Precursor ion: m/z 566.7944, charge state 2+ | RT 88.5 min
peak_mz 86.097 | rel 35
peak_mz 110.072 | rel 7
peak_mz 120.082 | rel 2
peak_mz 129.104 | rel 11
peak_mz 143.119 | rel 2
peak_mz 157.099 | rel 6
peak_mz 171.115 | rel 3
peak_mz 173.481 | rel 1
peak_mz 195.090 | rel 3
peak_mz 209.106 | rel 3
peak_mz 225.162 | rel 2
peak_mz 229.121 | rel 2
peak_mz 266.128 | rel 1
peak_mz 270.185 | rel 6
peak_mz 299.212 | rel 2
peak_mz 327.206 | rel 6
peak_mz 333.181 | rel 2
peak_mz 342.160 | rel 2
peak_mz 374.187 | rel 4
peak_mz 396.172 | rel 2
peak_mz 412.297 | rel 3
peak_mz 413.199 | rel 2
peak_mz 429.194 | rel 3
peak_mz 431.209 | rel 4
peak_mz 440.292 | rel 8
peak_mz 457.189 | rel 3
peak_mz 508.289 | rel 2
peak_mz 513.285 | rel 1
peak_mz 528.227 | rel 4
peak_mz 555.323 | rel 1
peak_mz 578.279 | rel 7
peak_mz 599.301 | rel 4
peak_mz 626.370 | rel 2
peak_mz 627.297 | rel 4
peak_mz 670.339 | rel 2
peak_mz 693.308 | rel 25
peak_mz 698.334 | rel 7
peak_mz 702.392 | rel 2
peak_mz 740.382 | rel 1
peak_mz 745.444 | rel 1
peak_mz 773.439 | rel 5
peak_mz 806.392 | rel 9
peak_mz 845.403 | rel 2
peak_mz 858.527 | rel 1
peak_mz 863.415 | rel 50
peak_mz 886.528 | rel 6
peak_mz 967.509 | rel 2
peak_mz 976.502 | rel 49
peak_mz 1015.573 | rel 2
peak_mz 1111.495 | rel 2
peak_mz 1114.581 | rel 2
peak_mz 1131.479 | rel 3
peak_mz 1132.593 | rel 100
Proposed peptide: GVIGIDFGHAF
Probability correct: 0.99
PTMs: none; Calculated monoisotopic mass: 1131.5713 Da; Precursor mass error: +2.6 ppm; Protein match: DNA-dependent protein kinase catalytic subunit (PRKDC, P78527); Taxon: Homo sapiens; Order not fixed by the main ion series: G1-V2, H9-A10
Annotated peaks:
parent 1132.593
y8 863.415
y9 976.502
immonium L/I 86.097
y6 693.308
a2 129.104
y7 806.392
b5 440.292
y5 578.279
immonium H 110.072
b4 327.206
b3 270.185
b2 157.099
y4 431.209
y3 374.187
int(DFGH) 457.189
int(IG) 171.115
int(HA) 209.106
int(GH) 195.090
a5 412.297
immonium F 120.082
b10 967.509
int(FGH) 342.160
b7 702.392
int(ID) 229.121
y4-H2O 413.199
a4 299.212
int(IG-CO) 143.119
y8-H2O 845.403
int(GHA) 266.128
b6 555.323

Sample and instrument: Sample from Homo sapiens. HLA-I complexes from SK-N-MC/HLA-A*02:01 cells were immunoprecipitated (bb7.2 then w6/32) and acid-eluted. Peptides were fractionated on monolithic C18 RP-HPLC into pools, then analysed label-free on an Orbitrap Fusion. Prep note: protease digestion skipped. The peptides were measured on Orbitrap Fusion.